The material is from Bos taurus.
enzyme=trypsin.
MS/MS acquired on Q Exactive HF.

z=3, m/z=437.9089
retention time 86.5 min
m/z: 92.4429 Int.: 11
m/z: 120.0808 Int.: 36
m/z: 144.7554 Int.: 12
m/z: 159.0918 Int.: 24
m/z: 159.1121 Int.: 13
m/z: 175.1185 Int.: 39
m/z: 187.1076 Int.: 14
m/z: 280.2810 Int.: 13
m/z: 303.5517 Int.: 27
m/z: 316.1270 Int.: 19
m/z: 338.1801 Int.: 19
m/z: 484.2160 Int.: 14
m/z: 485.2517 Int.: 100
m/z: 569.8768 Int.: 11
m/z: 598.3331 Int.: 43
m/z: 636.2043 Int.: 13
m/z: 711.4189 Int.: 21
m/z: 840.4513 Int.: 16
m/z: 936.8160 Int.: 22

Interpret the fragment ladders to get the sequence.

Precursor record: m/z 437.9089 | charge 3+ | neutral mass 1310.705 Da.

From a start of water plus a proton (19.018), the y ions read from the C-terminal end:
y1 175.1185: +156.1007 = R
y2 338.1801: +163.0616 = Y
y3 485.2517: +147.0716 = F
y4 598.3331: +113.0814 = L/I
y5 711.4189: +113.0858 = L/I
y6 840.4513: +129.0324 = E
Delta (MH+ - last y): 471.26 = a gap, left open

These singly charged ions give only part of the sequence: <471.26>ELLFYR. I and L are not distinguished.

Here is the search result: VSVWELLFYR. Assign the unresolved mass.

Gap 471.26 -> VSVW (471.248)
The whole peptide comes to 1310.702 Da, against 1310.705 measured.

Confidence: very strong
Fragment annotation:
mz,ion
175.1185,y1
338.1801,y2
485.2517,y3
598.3331,y4
711.4189,y5
840.4513,y6
187.1076,b2
159.1121,a2
316.1270,int WE
120.0808,Imm-F
159.0918,Imm-W